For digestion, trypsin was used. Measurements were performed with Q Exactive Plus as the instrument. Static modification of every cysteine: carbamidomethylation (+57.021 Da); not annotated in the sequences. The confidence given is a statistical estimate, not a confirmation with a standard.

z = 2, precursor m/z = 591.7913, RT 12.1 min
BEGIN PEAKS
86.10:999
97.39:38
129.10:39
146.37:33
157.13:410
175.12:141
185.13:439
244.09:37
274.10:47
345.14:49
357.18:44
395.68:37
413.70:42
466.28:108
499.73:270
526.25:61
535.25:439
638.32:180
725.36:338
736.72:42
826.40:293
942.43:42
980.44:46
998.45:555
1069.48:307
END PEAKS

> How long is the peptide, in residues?
Number of residues: 11.

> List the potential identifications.
IAGDTSGDYKR
Confidence: 0.99

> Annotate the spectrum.
immonium L/I	86.10
y9	998.45
b2	185.13
y10^2	535.25
a2	157.13
y6	725.36
y10	1069.48
y7	826.40
y9^2	499.73
y5	638.32
y1	175.12
y3	466.28
y10-H2O^2	526.25
int. AGDT	345.14
int. GDT	274.10
y9-H2O	980.44
b4	357.18
y7^2	413.70
int. AGD	244.09

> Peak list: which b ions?
b2 and b4.

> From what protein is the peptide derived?
Annexin (NEZAVI_LOCUS1850, A0A9P0GYC6), residues 333 to 343.

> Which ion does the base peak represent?
m/z 86.10: immonium L/I, the immonium ion of leucine or isoleucine.

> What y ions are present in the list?
y1, y3, y5, y6, y7, y9 and y10.